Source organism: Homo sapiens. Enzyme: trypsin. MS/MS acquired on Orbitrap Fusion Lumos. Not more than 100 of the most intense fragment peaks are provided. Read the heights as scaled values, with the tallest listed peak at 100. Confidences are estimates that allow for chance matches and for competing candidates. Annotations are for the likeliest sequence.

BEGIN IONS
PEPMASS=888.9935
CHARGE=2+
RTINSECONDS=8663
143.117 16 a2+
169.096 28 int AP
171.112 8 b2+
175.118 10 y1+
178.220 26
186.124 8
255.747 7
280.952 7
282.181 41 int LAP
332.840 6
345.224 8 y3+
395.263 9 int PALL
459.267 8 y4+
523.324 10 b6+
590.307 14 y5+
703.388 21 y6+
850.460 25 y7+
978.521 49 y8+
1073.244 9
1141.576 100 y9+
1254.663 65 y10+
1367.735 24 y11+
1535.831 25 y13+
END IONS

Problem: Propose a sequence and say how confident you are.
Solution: GLAPALLYQFLMNGIR
Estimated confidence: near certain